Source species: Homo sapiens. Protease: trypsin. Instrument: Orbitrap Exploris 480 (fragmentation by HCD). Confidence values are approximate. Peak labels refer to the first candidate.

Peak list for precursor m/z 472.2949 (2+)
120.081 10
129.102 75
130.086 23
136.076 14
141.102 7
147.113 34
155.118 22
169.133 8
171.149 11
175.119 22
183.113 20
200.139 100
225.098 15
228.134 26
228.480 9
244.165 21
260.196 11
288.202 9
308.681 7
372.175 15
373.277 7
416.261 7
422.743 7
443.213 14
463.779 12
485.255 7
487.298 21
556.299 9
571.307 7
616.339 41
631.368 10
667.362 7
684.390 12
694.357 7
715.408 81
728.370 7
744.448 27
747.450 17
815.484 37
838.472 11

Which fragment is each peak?
- y1-H2O, 129.102
- y1-NH3, 130.086
- y1, 147.113
- b2-NH3, 183.113
- b2, 200.139
- y2, 260.196
- internal-IEE, 372.175
- y3, 373.277
- internal-AIEE, 443.213
- prec-NH3^2, 463.779
- internal-IEEL, 485.255
- b5, 571.307
- y5, 631.368
- b6-NH3, 667.362
- b6, 684.390
- y6, 744.448
- y7, 815.484

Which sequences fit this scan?
KAIEELLK
Chance of being right: 99%

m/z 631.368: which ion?
For m/z 631.368, the assignment is y5: the last 5 residues (EELLK), charge 1+.